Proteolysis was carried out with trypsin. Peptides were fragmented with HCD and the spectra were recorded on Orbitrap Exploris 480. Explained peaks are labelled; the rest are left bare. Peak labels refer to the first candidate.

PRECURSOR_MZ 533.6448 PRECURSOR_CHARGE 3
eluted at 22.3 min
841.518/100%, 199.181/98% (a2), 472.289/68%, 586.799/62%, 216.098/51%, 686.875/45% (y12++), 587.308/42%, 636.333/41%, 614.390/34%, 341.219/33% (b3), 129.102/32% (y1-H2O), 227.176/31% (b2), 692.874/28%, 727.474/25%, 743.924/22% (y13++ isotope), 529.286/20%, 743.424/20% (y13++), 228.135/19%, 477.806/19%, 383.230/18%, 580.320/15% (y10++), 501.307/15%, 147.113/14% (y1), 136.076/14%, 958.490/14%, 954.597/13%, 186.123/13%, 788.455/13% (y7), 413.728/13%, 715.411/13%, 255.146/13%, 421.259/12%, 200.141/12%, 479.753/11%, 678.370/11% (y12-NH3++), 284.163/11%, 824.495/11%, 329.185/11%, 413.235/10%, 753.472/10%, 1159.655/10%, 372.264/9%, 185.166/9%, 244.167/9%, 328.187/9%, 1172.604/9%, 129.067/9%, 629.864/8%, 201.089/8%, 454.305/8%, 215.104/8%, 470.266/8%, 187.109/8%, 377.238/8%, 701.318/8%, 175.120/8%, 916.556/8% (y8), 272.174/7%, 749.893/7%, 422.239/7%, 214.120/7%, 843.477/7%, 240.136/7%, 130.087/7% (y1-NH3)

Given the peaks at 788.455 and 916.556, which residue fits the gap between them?
Gap 128.101: lysine (K), residue mass 128.095.

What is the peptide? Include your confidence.
IINVNEKNAELTLK [firm, 99%]
Looks chimeric with: IINLLEKPK (2+, m/z 534.35): y2 244.167, b4 454.305, y4 501.307, y5 614.390, y6 727.474, y7 841.518, y8 954.597